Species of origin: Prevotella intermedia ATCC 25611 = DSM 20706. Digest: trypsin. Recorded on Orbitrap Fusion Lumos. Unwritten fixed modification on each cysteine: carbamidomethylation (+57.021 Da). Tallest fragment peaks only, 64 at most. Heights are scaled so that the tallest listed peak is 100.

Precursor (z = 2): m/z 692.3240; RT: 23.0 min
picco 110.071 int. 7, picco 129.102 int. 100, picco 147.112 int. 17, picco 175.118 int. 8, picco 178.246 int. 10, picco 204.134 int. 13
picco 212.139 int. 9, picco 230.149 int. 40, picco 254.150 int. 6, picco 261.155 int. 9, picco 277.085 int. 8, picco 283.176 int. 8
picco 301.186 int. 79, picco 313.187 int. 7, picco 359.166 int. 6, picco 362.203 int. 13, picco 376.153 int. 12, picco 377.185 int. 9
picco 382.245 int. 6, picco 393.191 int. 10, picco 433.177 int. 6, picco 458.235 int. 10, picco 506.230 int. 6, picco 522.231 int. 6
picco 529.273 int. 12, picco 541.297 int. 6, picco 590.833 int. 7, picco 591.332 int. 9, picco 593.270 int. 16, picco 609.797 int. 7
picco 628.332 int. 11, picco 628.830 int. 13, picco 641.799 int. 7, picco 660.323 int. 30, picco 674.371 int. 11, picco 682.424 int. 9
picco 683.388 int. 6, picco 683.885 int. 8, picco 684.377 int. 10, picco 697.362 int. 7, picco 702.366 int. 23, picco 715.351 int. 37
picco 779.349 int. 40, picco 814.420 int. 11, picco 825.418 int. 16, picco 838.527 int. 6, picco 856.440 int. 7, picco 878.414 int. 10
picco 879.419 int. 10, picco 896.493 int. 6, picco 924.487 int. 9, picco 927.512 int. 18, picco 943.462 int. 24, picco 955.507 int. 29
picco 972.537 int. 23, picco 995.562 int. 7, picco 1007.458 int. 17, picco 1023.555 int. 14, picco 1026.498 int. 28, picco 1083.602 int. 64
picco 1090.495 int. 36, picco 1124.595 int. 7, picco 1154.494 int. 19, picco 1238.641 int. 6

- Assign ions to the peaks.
  175.118 (y1), 212.139 (b2-H2O), 230.149 (b2), 313.187 (b3-CH4SO), 377.185 (b3), 393.191 (y3), 458.235 (y4-CH4SO), 506.230 (b4), 522.231 (y4), 529.273 (y5-CH4SO), 541.297 (b5-CH4SO), 593.270 (y5), 609.797 (y10-CH4SO^2), 641.799 (y10^2), 660.323 (p-CH4SO^2), 715.351 (y6-CH4SO), 779.349 (y6), 814.420 (y7-CH4SO), 878.414 (y7), 879.419 (y7 isotope), 943.462 (y8-CH4SO), 1007.458 (y8), 1090.495 (y9-CH4SO), 1154.494 (y9)

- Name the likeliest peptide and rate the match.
  TKM[+15.9949]EVWAEAM[+15.9949]R
Estimated confidence: 99%
Probable second peptide in the scan: RNNGFIPGVKPGK (2+), giving 147.112 (y1), 204.134 (y2), 301.186 (y3), 682.424 (y7), 702.366 (b6), 856.440 (b8), 955.507 (b9), 1083.602 (b10)